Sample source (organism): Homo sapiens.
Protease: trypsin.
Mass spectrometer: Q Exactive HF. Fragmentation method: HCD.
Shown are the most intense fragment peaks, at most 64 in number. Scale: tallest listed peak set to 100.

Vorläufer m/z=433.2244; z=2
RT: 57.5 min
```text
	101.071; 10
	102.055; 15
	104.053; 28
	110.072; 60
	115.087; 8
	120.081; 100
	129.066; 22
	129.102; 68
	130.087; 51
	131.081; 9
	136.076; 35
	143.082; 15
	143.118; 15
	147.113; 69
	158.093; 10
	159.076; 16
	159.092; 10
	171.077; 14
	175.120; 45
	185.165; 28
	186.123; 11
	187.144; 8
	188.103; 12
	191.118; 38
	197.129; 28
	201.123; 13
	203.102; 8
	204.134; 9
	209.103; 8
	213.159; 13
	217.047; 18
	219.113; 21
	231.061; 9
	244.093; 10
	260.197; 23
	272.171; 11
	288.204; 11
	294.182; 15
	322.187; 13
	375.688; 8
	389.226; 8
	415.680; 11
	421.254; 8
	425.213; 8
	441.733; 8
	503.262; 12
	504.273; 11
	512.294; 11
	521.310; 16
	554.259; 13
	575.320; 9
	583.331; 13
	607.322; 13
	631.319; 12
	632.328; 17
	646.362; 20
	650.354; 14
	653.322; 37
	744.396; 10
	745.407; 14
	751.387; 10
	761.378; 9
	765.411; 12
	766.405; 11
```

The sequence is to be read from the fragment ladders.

A precursor at m/z 433.2244 with charge 2+ means a neutral mass of 864.434 Da.

The y series goes from the C-terminus, and its starting value is water plus a proton (19.018):
y1 147.113: +128.095 = K
y2 260.197: +113.084 = L/I
y4 521.310: +261.113 = possibly F + N (order not shown)
y5 650.354: +129.044 = E
y6 751.387: +101.033 = T
Last y ion to whole peptide (MH+): 114.05 = N

Combined: NTE[261.113]LK. These steps give only the mass of each gap. I and L are not distinguished.

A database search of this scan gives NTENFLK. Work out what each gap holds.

NF weighs 261.111, for the gap of 261.113.
Calculated mass 864.434 Da; observed 864.434 Da.

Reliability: 0.99
Peaks accounted for:
| m/z | ion |
|---|---|
| 120.081 | imm F |
| 147.113 | y1 |
| 129.102 | y1-H2O |
| 130.087 | y1-NH3 |
| 260.197 | y2 |
| 632.328 | y5-H2O |
| 521.310 | y4 |
| 102.055 | imm E |
| 650.354 | y5 |
| 188.103 | a2 |
| 504.273 | y4-NH3 |
| 751.387 | y6 |